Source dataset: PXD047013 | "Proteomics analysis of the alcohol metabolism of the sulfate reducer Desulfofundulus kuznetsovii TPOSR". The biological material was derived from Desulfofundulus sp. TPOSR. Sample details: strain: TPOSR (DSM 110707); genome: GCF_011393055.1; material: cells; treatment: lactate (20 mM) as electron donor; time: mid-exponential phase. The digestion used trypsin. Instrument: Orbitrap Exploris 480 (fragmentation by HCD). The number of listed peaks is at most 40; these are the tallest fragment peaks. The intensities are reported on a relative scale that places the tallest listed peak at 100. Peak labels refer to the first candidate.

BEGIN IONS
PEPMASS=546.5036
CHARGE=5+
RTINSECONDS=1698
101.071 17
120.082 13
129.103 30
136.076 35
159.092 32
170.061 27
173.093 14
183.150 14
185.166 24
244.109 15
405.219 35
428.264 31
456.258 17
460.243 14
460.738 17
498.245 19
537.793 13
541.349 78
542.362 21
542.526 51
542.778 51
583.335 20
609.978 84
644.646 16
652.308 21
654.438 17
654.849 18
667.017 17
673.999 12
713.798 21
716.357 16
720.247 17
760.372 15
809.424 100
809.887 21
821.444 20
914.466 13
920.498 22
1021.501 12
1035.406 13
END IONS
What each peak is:
- 101.071: imm. Q
- 405.219: y(7)++
- 428.264: b(4)+
- 460.243: y(8)-H2O++
- 460.738: y(8)-NH3++
- 541.349: b(5)+
- 583.335: y(5)+
- 654.438: b(6)+
- 654.849: b(12)++
- 809.424: y(7)+
Sequence: TRAVIITDSDHVILSAVQPETVAHR (very likely)
Formula: C118H198N36O38; Calculated monoisotopic mass: 2727.4668 Da; Precursor mass error: +5.4 ppm; Intensity explained: 33%; Cleavages seen: 6 of 24; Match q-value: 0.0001